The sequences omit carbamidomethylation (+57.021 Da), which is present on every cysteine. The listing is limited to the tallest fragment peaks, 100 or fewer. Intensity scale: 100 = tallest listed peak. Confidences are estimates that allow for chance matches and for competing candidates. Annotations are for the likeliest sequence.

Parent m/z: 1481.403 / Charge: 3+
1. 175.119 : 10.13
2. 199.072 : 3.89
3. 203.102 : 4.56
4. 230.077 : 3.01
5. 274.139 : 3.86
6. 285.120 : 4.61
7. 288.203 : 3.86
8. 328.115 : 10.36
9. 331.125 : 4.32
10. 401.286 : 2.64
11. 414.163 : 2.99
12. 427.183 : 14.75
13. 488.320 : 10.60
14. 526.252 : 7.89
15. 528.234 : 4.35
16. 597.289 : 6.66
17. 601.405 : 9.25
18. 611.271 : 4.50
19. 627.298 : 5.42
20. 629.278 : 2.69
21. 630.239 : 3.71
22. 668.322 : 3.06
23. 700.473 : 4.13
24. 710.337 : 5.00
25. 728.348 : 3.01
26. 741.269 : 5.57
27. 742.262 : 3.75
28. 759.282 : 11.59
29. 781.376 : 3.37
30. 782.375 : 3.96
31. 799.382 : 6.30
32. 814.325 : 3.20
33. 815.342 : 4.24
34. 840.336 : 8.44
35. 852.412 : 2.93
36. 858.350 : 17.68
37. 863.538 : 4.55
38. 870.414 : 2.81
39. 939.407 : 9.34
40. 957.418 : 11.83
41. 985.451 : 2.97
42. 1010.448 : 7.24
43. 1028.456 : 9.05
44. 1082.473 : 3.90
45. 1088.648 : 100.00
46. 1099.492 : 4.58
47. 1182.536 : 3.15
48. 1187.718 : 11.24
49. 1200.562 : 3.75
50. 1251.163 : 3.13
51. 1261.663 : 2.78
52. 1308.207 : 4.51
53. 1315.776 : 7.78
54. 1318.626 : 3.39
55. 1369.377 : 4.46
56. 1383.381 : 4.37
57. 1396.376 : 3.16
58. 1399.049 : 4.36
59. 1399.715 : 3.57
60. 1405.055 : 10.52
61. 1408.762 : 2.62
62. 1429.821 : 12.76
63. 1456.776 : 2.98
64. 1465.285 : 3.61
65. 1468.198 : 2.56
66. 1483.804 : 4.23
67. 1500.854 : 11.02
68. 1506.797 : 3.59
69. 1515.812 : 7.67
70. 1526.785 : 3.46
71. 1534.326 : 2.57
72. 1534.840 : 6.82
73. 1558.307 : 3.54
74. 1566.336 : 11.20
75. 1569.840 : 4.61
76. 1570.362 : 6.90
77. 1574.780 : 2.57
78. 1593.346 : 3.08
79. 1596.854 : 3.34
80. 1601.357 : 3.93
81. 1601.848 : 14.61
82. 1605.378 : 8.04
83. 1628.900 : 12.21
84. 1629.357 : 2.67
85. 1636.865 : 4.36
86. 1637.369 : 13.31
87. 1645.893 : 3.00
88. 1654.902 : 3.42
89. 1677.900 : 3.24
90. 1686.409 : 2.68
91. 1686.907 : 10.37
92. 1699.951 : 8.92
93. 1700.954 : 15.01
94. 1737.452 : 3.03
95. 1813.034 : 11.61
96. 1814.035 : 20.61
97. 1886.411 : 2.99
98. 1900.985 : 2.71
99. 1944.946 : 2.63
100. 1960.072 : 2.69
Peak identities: no ion series assigned
Peptide call: no confident match
Measured neutral mass: 4441.187 Da

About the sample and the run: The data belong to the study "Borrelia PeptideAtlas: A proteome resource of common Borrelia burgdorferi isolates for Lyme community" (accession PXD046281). The sample analysed here came from Borreliella burgdorferi.